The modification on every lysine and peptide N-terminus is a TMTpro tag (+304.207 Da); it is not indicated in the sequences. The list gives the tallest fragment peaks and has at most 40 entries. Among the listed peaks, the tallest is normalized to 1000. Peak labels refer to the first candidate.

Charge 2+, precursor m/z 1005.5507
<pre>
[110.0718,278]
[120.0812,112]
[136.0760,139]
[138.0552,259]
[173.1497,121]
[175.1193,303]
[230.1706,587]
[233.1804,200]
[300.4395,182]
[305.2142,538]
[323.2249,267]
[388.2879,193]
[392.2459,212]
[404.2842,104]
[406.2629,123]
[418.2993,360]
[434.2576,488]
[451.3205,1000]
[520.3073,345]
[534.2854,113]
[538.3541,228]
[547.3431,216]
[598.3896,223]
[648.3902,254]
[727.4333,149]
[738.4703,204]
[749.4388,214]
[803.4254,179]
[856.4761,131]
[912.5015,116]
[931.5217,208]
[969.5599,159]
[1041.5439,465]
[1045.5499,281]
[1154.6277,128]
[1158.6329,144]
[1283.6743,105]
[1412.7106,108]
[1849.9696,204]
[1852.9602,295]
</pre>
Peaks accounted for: 451.32 = y1 +K, 598.39 = y2 +F, 727.43 = y3 +E, 856.48 = y4 +E, 969.56 = y5 +I, 434.26 = b1 +E, 547.34 = b2 +L, 648.39 = b3 +T, 749.44 = b4 +T, 912.50 = b5 +Y, 1041.54 = b6 +E, 1154.63 = b7 +I, 1283.67 = b8 +E, 1412.71 = b9 +E, 406.26 = a1, 120.08 = immonium F, 136.08 = immonium Y, 305.21 = cleaved tag
ID: ELTTYEIEEFK - near certain, 99%
Monoisotopic mass: 2009.0854 Da | Error: +0.7 ppm | Intensity explained: 47% | Bond coverage: 10 of 10 | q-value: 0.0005 | Organism: Homo sapiens

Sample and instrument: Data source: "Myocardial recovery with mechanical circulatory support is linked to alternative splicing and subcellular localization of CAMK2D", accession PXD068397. The biological source of the sample is Homo sapiens. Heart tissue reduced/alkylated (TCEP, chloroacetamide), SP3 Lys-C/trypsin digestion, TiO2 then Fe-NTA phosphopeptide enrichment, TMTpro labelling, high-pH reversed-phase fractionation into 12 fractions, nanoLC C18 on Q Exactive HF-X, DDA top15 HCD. Digestion was done with trypsin. Analysis was carried out on Q Exactive HF-X. Charge deconvolution was applied to those fragments whose charge was readable.